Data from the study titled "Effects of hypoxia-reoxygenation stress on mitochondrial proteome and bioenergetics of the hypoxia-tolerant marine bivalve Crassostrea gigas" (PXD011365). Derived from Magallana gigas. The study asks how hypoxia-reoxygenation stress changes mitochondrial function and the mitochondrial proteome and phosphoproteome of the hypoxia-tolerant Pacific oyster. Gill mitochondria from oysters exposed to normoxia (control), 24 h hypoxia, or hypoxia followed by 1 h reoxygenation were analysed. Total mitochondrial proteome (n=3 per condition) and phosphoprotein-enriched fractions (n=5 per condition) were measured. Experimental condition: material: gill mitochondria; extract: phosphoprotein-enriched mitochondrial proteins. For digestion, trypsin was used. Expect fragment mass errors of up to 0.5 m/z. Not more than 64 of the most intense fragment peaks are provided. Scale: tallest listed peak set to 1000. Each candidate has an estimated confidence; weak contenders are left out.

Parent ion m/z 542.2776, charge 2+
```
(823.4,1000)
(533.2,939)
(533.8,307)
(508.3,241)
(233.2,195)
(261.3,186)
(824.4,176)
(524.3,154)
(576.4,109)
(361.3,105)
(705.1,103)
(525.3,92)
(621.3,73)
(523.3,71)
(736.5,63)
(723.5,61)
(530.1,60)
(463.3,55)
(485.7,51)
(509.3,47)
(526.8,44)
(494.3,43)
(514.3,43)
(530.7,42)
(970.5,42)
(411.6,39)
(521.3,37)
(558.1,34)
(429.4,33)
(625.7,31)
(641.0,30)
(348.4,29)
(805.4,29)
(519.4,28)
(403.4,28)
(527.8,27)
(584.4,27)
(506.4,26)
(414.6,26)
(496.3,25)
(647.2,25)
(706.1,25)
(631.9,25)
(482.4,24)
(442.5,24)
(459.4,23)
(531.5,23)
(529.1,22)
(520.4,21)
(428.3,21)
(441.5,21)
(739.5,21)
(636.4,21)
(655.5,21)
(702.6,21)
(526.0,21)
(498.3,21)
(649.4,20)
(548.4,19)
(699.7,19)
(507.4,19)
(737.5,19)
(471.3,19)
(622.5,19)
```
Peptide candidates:
- LFSDIFGER [near certain]
Formula: C50H74N12O15
Calculated monoisotopic mass: 1082.5397 Da
Error: +0.9 ppm
Intensity explained: 64%
Bond coverage: 6 of 8
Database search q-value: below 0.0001
Peak annotations: 823.4 -> y7, 533.2 -> precursor-H2O++, 508.3 -> y4, 233.2 -> a2, 261.3 -> b2, 824.4 -> y7 iso1, 576.4 -> b5, 361.3 -> y3, 621.3 -> y5, 736.5 -> y6, 723.5 -> b6, 463.3 -> b4, 509.3 -> y4 iso1, 970.5 -> y8, 348.4 -> b3, 805.4 -> y7-H2O, 737.5 -> y6 iso1, 622.5 -> y5 iso1